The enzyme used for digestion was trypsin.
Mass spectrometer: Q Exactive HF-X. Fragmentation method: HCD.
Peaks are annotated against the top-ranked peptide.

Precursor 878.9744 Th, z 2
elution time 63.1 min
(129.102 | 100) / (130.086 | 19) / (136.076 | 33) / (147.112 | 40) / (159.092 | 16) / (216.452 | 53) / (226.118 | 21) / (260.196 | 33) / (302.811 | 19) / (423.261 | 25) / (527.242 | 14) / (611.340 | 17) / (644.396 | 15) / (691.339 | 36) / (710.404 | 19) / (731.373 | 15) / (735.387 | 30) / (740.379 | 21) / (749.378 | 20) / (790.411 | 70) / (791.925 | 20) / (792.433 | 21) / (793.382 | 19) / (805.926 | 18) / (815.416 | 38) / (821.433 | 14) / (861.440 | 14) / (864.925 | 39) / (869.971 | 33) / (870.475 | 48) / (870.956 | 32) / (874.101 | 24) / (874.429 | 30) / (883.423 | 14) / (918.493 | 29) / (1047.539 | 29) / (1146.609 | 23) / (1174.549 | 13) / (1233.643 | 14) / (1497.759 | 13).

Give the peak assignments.
y1-H2O	129.102
y1-NH3	130.086
imm Y	136.076
y1	147.112
y2	260.196
y3	423.261
y5	611.340
b5	691.339
y6	710.404
b12-H2O++	740.379
b12++	749.378
b6	790.411
y13-H2O++	791.925
y13-H2O++ iso1	792.433
b13++	805.926
y7-H2O	821.433
prec-H2O++	869.971
prec-NH3++	870.475
b7	918.493
b8	1047.539
b9	1146.609
b10	1233.643
b12	1497.759

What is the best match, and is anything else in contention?
1) RYEEIVKEVSTYIK - 99%

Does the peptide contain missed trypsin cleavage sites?
2, on the C-terminal side of R1 and K7.

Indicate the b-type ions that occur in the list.
b5, b6, b7, b8, b9, b10, b12 and b13.

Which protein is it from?
Elongation factor 1-alpha 1 (Eef1a1, P10126), residues 166 to 179.

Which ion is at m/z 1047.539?
The peak at m/z 1047.539 is assigned to b8, which represents the first 8 residues (RYEEIVKE), charge 1+.